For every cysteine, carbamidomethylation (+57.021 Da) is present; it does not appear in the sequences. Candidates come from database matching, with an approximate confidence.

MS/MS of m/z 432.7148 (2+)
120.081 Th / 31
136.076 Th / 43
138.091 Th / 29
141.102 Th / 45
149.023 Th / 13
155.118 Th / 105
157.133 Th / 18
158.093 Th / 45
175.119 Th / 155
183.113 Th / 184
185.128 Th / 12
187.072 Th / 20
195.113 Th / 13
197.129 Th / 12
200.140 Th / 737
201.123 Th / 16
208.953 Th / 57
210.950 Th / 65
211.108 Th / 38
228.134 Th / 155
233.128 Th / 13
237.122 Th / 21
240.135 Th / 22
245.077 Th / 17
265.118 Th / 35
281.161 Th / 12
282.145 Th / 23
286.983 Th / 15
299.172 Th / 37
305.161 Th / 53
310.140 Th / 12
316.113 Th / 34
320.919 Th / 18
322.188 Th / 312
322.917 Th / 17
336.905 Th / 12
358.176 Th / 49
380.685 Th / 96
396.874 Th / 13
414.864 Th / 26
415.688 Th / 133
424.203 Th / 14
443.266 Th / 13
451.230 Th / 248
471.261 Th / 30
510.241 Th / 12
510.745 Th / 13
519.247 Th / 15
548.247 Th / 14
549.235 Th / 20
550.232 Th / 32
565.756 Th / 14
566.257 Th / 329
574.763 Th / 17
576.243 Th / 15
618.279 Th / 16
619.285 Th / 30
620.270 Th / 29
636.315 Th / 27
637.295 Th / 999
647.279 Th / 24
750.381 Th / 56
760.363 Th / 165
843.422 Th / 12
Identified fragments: 120.08 immonium F, 157.13 internal LA-CO, 158.09 y1-NH3, 175.12 y1, 185.13 internal LA, 187.07 internal AN(+0.98), 200.14 a2, 211.11 b2-NH3, 228.13 b2, 245.08 internal N(+0.98)E, 281.16 b3-H2O, 282.15 b3-NH3, 299.17 b3, 305.16 y2-NH3, 316.11 internal AN(+0.98)E, 322.19 y2, 424.20 p-NH3^2+, 451.23 y3, 548.25 y4-H2O, 549.24 y4-NH3, 566.26 y4, 619.29 y5-H2O, 620.27 y5-NH3, 637.30 y5, 750.38 y6
Suggested sequence: NLAN(+0.98)EFR (confident)
Mods: deamidation on N4 | Chemical formula: C37H57N11O13 | Matched intensity: 70% | Source protein: EEF1A lysine methyltransferase 1 (EEF1AKMT1, Q8WVE0) | Location: 195-201 | Organism: Homo sapiens

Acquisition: The sample originates from Homo sapiens. The digest was prepared with trypsin. Acquired with HCD fragmentation.